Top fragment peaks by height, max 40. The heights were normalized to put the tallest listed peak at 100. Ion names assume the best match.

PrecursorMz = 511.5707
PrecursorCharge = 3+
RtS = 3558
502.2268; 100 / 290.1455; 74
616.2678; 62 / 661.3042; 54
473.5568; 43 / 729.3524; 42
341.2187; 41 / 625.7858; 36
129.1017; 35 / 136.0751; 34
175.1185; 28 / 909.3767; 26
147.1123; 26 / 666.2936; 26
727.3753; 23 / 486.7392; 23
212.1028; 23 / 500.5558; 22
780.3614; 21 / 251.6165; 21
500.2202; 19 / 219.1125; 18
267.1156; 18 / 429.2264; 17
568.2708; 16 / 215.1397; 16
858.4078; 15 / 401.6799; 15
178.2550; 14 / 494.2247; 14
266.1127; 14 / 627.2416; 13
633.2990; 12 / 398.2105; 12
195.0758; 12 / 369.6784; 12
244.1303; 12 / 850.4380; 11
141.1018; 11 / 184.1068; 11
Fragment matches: {"y_1": 175.1185, "y_2": 290.1455, "y_4": 502.2268, "y_4²⁺": 251.6165, "y_5": 616.2678, "y_6": 729.3524, "y_7²⁺": 429.2264, "y_8²⁺": 486.7392, "y_9²⁺": 568.2708, "y_10²⁺": 625.7858, "y_11²⁺": 661.3042, "y_12³⁺": 473.5568, "b_2": 212.1028, "b_2-NH3": 195.0758, "b_3-NH3": 266.1127, "a_2": 184.1068, "int(DK)": 244.1303, "imm(Y)": 136.0751}
Peptide matches:
1) NPADYDKINPDDR - high
Mods: none
Elemental formula: C64H97N19O25
Calculated monoisotopic mass: 1531.6903 Da
Bonds covered: 11 of 12
Neutral mass: 1531.690 Da

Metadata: Sample conditions: organism: Saccharomyces cerevisiae. The protein sample was treated with trypsin for digestion. Fragmentation was done with HCD.